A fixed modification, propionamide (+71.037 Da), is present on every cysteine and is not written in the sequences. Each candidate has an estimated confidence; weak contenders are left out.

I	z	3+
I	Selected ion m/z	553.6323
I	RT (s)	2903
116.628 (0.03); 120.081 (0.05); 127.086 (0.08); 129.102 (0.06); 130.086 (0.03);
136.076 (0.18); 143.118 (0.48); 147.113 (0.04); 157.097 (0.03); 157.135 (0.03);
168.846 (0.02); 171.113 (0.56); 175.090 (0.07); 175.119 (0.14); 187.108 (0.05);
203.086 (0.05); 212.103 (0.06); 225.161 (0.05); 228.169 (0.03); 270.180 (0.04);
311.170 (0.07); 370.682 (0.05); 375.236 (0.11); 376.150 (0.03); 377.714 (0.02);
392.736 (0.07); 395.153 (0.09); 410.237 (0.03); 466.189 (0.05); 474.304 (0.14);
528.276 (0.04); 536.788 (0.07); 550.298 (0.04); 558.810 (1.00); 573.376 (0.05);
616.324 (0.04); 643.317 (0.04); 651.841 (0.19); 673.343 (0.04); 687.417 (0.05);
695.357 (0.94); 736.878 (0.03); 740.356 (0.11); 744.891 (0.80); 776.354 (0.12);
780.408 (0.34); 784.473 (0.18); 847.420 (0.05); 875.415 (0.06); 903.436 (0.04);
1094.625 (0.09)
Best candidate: VAVSADPNVPNVVVTR plus a sodium ion in place of a proton (+21.982 Da), site not determined [90%]
Peak labels: 695.357 is y13^2+ | 744.891 is y14^2+ | 171.113 is b2 | 143.118 is a2 | 780.408 is y15^2+ | 651.841 is y12^2+ | 784.473 is y7 | 474.304 is y4 | 175.119 is y1 | 776.354 is b8 | 375.236 is y3 | 1094.625 is y10 | 395.153 is internal VSAD(+21.98) | 392.736 is y7^2+ | 311.170 is internal PNV | 212.103 is internal PN | 875.415 is b9 | 573.376 is y5 | 687.417 is y6 | 187.108 is internal VS | 270.180 is b3 | 616.324 is y11^2+ | 410.237 is b5-18

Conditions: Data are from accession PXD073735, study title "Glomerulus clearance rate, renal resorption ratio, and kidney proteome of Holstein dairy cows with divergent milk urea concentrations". The specimen is from Bos taurus. Proteolysis was carried out with trypsin. The measurements were made on Q Exactive HF.